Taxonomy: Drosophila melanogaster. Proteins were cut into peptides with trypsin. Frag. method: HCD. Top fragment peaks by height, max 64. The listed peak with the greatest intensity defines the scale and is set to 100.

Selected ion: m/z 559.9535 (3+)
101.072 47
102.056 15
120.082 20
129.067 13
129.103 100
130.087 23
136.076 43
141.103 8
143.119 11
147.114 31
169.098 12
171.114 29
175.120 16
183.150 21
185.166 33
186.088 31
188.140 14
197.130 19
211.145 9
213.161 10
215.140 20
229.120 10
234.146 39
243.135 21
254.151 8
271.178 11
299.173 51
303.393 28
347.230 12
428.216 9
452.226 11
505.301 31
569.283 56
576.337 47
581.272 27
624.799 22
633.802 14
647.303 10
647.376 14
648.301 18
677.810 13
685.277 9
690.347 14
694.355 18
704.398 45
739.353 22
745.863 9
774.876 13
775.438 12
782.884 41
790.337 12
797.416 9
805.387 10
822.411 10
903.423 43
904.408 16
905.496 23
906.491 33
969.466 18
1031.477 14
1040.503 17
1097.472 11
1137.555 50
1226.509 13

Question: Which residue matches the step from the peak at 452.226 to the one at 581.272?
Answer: The residue matching the gap of 129.046 is glutamate (E), residue mass 129.043.

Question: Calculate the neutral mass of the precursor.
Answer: 1676.839 Da. Working: subtract the proton mass 1.00728 from the m/z, then multiply by 3.

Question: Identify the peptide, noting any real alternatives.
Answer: IPIKEC[Carbamidomethyl]DQIENYR
Reliability: 90%

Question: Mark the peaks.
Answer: immonium Q at 101.072 | immonium E at 102.056 | immonium Y at 136.076 | y1+ at 175.120 | a2+ at 183.150 | b2+ at 211.145 | y3+ at 452.226 | y4+ at 581.272 | y10++ at 677.810 | y5+ at 694.355 | y12++ at 782.884 | y6-NH3+ at 805.387 | y6+ at 822.411 | y8+ at 1097.472 | y9+ at 1226.509